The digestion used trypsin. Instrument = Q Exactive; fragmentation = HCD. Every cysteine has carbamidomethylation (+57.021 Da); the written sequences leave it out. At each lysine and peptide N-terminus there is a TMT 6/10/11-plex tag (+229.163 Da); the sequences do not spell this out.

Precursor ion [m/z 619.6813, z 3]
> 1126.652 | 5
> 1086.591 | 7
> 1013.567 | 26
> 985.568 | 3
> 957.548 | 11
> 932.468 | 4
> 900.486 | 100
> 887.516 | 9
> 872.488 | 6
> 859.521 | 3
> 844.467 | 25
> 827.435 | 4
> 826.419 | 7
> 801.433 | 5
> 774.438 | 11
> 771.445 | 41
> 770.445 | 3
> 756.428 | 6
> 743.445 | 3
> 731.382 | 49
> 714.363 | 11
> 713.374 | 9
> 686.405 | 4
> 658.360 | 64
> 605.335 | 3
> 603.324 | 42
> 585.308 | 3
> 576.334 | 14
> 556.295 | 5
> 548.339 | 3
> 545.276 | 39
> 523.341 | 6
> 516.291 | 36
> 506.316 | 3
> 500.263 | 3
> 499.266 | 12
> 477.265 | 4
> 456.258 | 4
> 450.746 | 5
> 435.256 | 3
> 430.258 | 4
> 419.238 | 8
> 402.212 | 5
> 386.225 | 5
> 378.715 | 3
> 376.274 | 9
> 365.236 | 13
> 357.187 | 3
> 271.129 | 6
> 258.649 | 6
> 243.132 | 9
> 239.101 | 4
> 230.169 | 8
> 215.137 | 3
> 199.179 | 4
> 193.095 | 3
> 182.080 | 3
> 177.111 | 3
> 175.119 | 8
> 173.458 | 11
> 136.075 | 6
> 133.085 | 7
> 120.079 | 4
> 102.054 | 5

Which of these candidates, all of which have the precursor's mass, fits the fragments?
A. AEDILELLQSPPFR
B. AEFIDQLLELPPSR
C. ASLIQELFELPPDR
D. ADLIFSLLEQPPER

A, AEDILELLQSPPFR. How many b and y ions match? 15 for A, 3 for B, 1 for C and 1 for D.

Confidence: confident
Fragment annotation: 175.119: y_1, 419.238: y_3, 516.291: y_4, 258.649: y_4 2+, 603.324: y_5, 731.382: y_6, 844.467: y_7, 957.548: y_8, 1086.591: y_9, 545.276: b_3, 658.360: b_4, 771.445: b_5, 900.486: b_6, 1013.567: b_7, 1126.652: b_8, 402.212: y_3-NH3, 499.266: y_4-NH3, 585.308: y_5-H2O, 713.374: y_6-H2O, 357.187: y_6-H2O 2+, 827.435: y_7-NH3, 743.445: a_5, 872.488: a_6, 985.568: a_7, 215.137: internal LE-CO, 243.132: internal LE, 102.054: immonium E, 120.079: immonium F, 230.169: whole tag